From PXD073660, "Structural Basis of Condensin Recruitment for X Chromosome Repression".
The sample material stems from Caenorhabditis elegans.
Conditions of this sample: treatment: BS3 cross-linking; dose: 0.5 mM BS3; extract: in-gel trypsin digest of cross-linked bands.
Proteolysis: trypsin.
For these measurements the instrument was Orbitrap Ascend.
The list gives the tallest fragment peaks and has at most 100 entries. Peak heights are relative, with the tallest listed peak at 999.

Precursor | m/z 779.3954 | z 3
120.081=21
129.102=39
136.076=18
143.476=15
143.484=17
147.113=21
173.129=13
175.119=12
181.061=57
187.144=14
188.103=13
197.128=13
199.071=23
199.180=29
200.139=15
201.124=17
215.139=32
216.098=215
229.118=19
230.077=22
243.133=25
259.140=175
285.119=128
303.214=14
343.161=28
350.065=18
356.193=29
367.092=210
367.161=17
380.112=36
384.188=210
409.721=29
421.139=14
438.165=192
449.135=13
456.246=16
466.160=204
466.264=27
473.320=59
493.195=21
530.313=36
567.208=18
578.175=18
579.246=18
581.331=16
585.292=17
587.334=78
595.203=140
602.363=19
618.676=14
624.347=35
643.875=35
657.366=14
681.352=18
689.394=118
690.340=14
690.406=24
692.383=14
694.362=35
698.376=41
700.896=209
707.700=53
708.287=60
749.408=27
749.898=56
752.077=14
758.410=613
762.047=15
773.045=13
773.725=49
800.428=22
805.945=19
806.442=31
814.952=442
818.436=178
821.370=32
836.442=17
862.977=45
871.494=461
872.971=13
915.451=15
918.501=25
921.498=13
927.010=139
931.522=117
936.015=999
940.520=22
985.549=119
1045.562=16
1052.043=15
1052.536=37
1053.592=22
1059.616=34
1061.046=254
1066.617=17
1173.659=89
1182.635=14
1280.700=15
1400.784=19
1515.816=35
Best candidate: SQC(+47.98)VELIDNINKIESEGLRK 0.90
Modifications: trioxidation on C3
Elemental formula: C96H166N28O37S
Matched intensity: 83%
From protein: Condensin complex subunit 1 (dpy-28, Q9U2M1)
Residues: 1393-1412
Organism: Caenorhabditis elegans
Measured neutral mass: 2335.164 Da
Stretches of unproven order: S1-Q2, G17-L18
Peak annotations: 129.102 -> y1-H2O; 147.113 -> y1; 188.103 -> a2; 199.071 -> b2-NH3; 200.139 -> y3-NH3++; 201.124 -> VE-CO internal; 215.139 -> EL-CO internal; 216.098 -> b2; 229.118 -> VE internal; 230.077 -> DN internal; 243.133 -> EL internal; 303.214 -> y2; 343.161 -> IDN internal; 350.065 -> b3-NH3; 367.092 -> b3; 380.112 -> C(+47.98)VE internal; 409.721 -> y7++; 438.165 -> a4; 449.135 -> b4-NH3; 456.246 -> LIDN internal; 466.160 -> b4; 466.264 -> y8++; 473.320 -> y4; 493.195 -> C(+47.98)VEL internal; 530.313 -> y9++; 567.208 -> a5; 578.175 -> b5-NH3; 587.334 -> y10++; 595.203 -> b5; 602.363 -> y5; 643.875 -> y11++; 657.366 -> y17+++; 689.394 -> y6; 692.383 -> y12-NH3++; 700.896 -> y12++; 707.700 -> y18+++; 708.287 -> b6; 749.408 -> y13-H2O++; 749.898 -> y13-NH3++; 758.410 -> y13++; 773.725 -> prec-NH3+++; 800.428 -> y7-H2O; 805.945 -> y14-H2O++; 806.442 -> y14-NH3++; 814.952 -> y14++; 818.436 -> y7; 821.370 -> b7; 862.977 -> y15-NH3++; 871.494 -> y15++; 927.010 -> y16-H2O++; 931.522 -> y8; 936.015 -> y16++; 985.549 -> y17++; 1052.043 -> y18-H2O++; 1052.536 -> y18-NH3++; 1059.616 -> y9; 1061.046 -> y18++; 1173.659 -> y10; 1400.784 -> y12; 1515.816 -> y13